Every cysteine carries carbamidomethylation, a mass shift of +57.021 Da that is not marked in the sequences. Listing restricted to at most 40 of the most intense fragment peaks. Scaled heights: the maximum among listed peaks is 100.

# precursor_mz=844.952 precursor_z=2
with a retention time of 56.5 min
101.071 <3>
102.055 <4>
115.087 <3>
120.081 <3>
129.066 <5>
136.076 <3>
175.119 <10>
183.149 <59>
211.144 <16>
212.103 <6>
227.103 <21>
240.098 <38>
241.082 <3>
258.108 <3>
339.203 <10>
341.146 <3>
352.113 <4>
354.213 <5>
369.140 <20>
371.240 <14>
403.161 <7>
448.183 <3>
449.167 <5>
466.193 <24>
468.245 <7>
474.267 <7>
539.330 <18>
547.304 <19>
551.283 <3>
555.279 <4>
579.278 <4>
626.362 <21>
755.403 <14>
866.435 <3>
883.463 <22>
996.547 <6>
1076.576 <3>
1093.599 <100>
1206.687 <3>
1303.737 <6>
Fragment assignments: 175.119 (y1 +R), 371.240 (y3 +PV), 539.330 (y5 +PA), 626.362 (y6 +S), 755.403 (y7 +E), 883.463 (y8 +Q), 996.547 (y9 +L), 1093.599 (y10 +P), 547.304 (y10^2), 1206.687 (y11 +L), 1303.737 (y12 +P), 354.213 (y3-NH3), 866.435 (y8-NH3), 1076.576 (y10-NH3), 240.098 (b2-NH3), 369.140 (b3-NH3), 466.193 (b4-NH3), 579.278 (b5-NH3), 101.071 (a1), 183.149 (int. PL-CO), 211.144 (int. PL), 227.103 (int. EP), 258.108 (int. QE), 339.203 (int. PLQ), 468.245 (int. QEPL), 555.279 (int. PLQES), 102.055 (Imm-E)
What it could be:
- QQEPLPLQESPAPVR (good, 95%)
Modifications: none
Chemical formula: C74H121N21O24
Monoisotopic mass: 1687.8893 Da
Bond coverage: 10 of 14
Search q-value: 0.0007
Peptide ends: one end was not made by the enzyme
Order not shown by the fragments: Q1-E3, P11-A12, P13-V14

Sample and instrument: The sample originates from Synechococcus elongatus PCC 7942 = FACHB-805. Conditions of this sample: strain: PCC 7942; material: isolated thylakoid membranes; genotype: wild type; medium: BG11; treatment: growth light (40 µmol photons m-2 s-1); time: 14 days. The digestion used trypsin. The peptides were measured on Q Exactive.